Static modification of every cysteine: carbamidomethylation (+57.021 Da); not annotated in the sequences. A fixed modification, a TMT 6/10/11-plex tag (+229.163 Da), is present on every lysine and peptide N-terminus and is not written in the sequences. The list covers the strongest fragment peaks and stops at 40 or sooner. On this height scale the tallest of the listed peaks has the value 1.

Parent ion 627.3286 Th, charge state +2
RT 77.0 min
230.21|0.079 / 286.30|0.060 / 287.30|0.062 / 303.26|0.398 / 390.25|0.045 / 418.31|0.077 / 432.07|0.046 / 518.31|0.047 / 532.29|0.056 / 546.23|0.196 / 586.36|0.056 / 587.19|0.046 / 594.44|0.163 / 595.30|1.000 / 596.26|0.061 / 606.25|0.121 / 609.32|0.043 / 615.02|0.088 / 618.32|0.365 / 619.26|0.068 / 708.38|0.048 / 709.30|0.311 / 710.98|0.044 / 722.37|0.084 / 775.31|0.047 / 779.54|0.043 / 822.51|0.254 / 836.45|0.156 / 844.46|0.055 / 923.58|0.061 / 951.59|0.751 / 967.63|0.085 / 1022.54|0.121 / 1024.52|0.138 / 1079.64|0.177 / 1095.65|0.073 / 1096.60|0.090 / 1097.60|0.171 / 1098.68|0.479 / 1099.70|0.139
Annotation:
303.26  y3 +AGR
708.38  y6 +YLE
779.54  y7 +A
836.45  y8 +G
967.63  y9 +M
287.30  b1 +G
418.31  b2 +M
546.23  b4 +GA
709.30  b5 +Y
822.51  b6 +L
951.59  b7 +E
1022.54  b8 +A
1079.64  b9 +G
286.30  y3-NH3
518.31  a4
923.58  a7
618.32  precursor-H2O 2+
ID: GMGAYLEAGR, firm
Modified residues: only the fixed ones; Monoisotopic mass: 1252.6437 Da; Precursor error: -0.8 ppm; Explained intensity: 50%; Bonds covered: 9 of 9; Residues whose order the peaks leave open: none

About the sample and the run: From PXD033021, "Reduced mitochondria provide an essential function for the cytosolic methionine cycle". Taxonomy: Paratrimastix pyriformis. Sample conditions: material: cells; tmt channels: differential centrifugation subcellular fractions (LOPIT). For digestion, trypsin was used. Run on Orbitrap Fusion, fragmented with CID. The fragment scans are low resolution (about ±0.5 m/z).